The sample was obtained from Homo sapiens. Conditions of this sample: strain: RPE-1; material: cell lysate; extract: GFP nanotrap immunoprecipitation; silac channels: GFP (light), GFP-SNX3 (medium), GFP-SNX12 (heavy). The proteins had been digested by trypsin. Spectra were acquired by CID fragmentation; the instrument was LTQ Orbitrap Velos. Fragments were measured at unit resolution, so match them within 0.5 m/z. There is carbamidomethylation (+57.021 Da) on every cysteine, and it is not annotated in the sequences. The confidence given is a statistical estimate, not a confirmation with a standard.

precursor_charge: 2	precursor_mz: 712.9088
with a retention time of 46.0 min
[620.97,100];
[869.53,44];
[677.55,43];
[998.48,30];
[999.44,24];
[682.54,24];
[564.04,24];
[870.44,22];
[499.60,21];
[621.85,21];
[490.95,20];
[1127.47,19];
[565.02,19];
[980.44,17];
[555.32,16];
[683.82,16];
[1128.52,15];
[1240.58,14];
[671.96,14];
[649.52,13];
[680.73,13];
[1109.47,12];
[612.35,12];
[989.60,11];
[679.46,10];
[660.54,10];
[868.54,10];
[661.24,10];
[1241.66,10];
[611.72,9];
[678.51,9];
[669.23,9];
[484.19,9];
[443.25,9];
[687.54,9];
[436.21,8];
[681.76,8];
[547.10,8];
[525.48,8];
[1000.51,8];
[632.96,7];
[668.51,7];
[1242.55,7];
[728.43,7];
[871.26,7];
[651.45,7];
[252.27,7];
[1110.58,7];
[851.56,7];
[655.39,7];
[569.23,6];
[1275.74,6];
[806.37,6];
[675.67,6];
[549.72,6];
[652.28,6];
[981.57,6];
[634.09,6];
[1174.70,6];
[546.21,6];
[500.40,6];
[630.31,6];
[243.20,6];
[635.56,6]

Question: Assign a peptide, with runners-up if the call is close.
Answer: {"AIIEEGDK[Label:2H(4)]EIATK[Label:2H(4)]": 0.99}

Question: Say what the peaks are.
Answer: y11++ (620.97); y8 (869.53); y12++ (677.55); y9 (998.48); y8 M+1 (870.44); y10 (1127.47); y9-H2O (980.44); y10 M+1 (1128.52); y11 (1240.58); y10-H2O (1109.47); b9 (989.60); y6-H2O (679.46); y11 M+1 (1241.66); y4 (436.21); b7 (728.43); y2 (252.27); y8-H2O (851.56)